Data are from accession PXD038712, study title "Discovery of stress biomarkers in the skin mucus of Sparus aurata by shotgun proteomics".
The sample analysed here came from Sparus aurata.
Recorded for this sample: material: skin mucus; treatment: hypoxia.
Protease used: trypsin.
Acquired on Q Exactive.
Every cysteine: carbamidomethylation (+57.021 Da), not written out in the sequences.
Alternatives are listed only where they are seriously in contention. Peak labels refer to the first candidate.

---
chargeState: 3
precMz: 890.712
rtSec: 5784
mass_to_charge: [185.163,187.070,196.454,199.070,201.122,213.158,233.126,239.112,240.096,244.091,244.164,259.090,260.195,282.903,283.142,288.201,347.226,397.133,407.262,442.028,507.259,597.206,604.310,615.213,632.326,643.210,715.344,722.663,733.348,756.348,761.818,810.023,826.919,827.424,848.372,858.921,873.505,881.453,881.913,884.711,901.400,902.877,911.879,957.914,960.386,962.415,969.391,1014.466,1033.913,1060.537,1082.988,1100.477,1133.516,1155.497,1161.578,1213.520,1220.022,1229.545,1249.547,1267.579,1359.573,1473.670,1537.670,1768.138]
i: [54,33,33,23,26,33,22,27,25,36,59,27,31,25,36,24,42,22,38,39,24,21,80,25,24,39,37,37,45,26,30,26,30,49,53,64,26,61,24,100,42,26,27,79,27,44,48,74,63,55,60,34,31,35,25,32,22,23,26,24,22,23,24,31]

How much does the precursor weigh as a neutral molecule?
2669.114 Da, calculated as (m/z − 1.00728) × 3.

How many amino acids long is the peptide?
A total of 21 residues.

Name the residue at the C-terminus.
Lysine, symbol K.

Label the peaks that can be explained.
mz,ion
260.195,y2
347.226,y3
507.259,y4
604.310,y5
733.348,y6
848.372,y7
962.415,y8
957.914,y15++
1014.466,y16++
1082.988,y17++
1133.516,y18++
1213.520,y19++
643.210,b5
1359.573,b11
761.818,b12++
911.879,b14++
969.391,b15++
1033.913,b16++
715.344,y6-H2O
1155.497,b9-H2O
902.877,b14-H2O++
960.386,b15-H2O++
615.213,a5
884.711,parent-H2O+++
187.070,int GE
201.122,int SL
239.112,int TH

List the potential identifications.
EDCTHINFRGEYWNDEPCSLK
ID confidence: 90%

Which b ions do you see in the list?
b5, b11, b12, b14, b15 and b16.